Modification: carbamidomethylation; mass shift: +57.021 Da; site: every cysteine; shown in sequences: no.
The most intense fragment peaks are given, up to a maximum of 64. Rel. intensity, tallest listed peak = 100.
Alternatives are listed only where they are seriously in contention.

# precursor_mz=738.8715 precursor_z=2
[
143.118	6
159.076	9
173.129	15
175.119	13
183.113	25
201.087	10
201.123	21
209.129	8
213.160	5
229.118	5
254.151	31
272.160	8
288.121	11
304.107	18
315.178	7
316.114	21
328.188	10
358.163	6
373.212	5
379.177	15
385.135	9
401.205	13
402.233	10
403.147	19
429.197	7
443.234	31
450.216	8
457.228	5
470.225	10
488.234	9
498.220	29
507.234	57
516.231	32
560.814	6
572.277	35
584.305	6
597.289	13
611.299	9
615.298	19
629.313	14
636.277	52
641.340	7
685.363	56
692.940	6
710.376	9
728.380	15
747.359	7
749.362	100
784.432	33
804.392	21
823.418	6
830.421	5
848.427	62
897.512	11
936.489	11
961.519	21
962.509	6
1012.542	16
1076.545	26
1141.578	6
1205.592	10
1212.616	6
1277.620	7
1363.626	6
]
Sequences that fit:
1. LSAEDLVLEGAGM(ox)R (99%)
Modifications: oxidation on M13; Elemental formula: C61H105N17O23S; Precursor mass error: -0.4 ppm; Explained intensity: 83%; Bonds covered: 11 of 13; Protein's organism: Bos taurus; Neutral mass: 1475.728 Da
Fragment ions: y1 at 175.119, y3 at 379.177, y4 at 450.216, y5 at 507.234, y6 at 636.277, y7 at 749.362, y8 at 848.427, y9 at 961.519, y10 at 1076.545, y11 at 1205.592, b2 at 201.123, b3 at 272.160, b4 at 401.205, b5 at 516.231, b6 at 629.313, b7 at 728.380, y3-CH4SO at 315.178, y5-CH4SO at 443.234, y6-CH4SO at 572.277, y7-CH4SO at 685.363, y8-CH4SO at 784.432, y8-H2O at 830.421, y9-CH4SO at 897.512, y10-CH4SO at 1012.542, y12-CH4SO at 1212.616, b2-H2O at 183.113, b3-H2O at 254.151, b5-H2O at 498.220, b6-H2O at 611.299, b7-H2O at 710.376, a2 at 173.129, a4 at 373.212, a5 at 488.234, internal SA at 159.076, internal AE at 201.087, internal LV at 213.160, internal DL at 229.118, internal SAE at 288.121, internal AED at 316.114, internal DLV at 328.188, internal EDL at 358.163, internal SAED at 403.147, internal AEDL at 429.197, internal EDLV at 457.228

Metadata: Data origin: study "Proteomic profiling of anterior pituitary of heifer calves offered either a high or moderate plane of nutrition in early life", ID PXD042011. The origin of the sample is Bos taurus. Conditions of this sample: material: anterior pituitary; time: 21 weeks of age. Digested with trypsin. Tandem mass spectra were obtained on Q Exactive HF by means of HCD fragmentation.